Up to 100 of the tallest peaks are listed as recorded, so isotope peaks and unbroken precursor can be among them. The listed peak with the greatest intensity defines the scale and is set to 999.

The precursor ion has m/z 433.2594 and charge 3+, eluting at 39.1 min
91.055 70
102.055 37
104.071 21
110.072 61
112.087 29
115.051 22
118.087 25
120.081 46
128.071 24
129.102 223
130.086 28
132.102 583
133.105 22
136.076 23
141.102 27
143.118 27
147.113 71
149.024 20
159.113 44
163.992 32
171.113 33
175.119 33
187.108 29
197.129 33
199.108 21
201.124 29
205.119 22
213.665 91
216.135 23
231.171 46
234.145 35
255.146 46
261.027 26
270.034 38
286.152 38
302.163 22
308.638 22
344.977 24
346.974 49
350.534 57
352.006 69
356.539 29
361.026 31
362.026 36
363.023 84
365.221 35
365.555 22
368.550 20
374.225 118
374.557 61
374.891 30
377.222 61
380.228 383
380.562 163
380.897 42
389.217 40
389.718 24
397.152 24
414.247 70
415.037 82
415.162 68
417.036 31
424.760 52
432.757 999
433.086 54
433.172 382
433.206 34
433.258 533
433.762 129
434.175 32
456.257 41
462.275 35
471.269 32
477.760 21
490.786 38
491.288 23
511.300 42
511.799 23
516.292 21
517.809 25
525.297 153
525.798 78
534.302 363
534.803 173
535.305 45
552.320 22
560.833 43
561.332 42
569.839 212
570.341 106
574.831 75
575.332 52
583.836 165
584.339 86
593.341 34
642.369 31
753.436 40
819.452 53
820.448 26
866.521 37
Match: REKGPGKLGGSVL
Est. probability: 99%
Mods: none; Elemental formula: C56H100N18O17; Theoretical neutral mass: 1296.7514 Da; Error: +3.8 ppm; Bond coverage: 9 of 12; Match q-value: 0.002; Protein match: Tubulin polyglutamylase TTLL5 (TTLL5, Q6EMB2); Species: Homo sapiens; Order not shown by the fragments: R1-E2, P5-K7
Fragment assignments:
  102.055 imm(E)
  112.087 imm(R-NH3)
  132.102 y1
  133.105 y1 13C
  231.171 y2
  286.152 b2
  377.222 b7(2+)
  414.247 b3
  424.760 b8-H2O(2+)
  433.258 prec(3+)
  462.275 b9(2+)
  471.269 b4
  490.786 b10(2+)
  491.288 b10(2+) 13C
  525.297 b11-H2O(2+)
  525.798 b11-H2O(2+) 13C
  534.302 b11(2+)
  534.803 b11(2+) 13C
  535.305 b11(2+) 13C2
  574.831 b12-H2O(2+)
  575.332 b12-H2O(2+) 13C
  583.836 b12(2+)
  584.339 b12(2+) 13C
  753.436 b7
  866.521 b8

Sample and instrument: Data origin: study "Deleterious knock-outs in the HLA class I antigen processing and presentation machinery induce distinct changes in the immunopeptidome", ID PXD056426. The analysed material came from Homo sapiens. Recorded for this sample: strain: HAP1; material: cultured cells; extract: HLA class I immunopeptides (W6/32 immunoprecipitation). These peptides were analyzed without prior protease digestion. Spectra were acquired by HCD fragmentation; the instrument was Q Exactive HF.